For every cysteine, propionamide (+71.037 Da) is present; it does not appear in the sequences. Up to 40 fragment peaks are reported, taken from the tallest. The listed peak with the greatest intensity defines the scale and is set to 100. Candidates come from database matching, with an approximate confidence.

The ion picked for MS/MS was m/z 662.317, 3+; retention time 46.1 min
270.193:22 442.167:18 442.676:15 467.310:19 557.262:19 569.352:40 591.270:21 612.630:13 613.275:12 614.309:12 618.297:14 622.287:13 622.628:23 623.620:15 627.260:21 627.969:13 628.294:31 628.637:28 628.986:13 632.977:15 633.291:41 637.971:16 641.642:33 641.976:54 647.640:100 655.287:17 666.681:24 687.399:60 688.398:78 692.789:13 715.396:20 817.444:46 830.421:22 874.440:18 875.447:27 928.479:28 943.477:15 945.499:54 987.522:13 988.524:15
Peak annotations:
- 688.40: y6
- 817.44: y7 +E
- 945.50: y8 +Q
- 270.19: b2 +LR
- 692.79: b11^2+
- 928.48: y8-NH3
Peptide call: LRPQTYDLQESNVQLK with an iron(III) ion in place of three protons (+52.911 Da); the site is not settled
Certainty: 40%
Competing matches: other [60%]
Neutral mass: 1983.929 Da

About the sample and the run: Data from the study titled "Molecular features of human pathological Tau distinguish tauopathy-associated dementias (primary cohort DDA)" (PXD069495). Taxonomy: Homo sapiens. Experimental condition: material: cerebral cortex; clinical group: Alzheimer disease; extract: sarkosyl-insoluble fraction. Protease used: trypsin. The experiment used timsTOF Pro as its mass spectrometer.